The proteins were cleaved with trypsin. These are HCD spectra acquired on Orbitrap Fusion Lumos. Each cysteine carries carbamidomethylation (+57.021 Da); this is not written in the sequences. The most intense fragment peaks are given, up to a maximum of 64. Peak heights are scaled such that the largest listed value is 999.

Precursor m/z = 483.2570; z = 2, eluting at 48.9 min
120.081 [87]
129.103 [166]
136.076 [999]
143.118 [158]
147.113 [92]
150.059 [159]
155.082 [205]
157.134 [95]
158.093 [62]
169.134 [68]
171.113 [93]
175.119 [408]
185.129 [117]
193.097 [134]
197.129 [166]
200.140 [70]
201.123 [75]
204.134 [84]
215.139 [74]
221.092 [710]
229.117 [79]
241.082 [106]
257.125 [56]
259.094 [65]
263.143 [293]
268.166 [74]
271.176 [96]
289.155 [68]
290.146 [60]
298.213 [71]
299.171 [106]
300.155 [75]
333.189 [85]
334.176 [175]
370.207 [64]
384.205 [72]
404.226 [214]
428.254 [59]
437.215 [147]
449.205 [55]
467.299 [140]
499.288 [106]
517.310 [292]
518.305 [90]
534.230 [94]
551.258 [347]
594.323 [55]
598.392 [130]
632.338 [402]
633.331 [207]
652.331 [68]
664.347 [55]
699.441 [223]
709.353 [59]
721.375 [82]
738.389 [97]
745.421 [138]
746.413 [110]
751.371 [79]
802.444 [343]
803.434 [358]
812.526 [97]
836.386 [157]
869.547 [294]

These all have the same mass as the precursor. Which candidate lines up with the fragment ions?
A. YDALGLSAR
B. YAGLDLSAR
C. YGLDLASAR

Pick C, YGLDLASAR. Series b and y, matched ions: 4 for A, 4 for B and 11 for C.

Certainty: secure, 99%
Interpreted peaks: 136.076 = imm(Y), 143.118 = GL-CO internal, 157.134 = LA-CO internal, 158.093 = y1-NH3, 171.113 = GL internal, 175.119 = y1, 185.129 = LA internal, 193.097 = a2, 201.123 = LD-CO internal, 221.092 = b2, 229.117 = LD internal, 300.155 = DLA internal, 333.189 = y3, 334.176 = b3, 404.226 = y4, 449.205 = b4, 517.310 = y5, 632.338 = y6, 633.331 = b6, 745.421 = y7, 802.444 = y8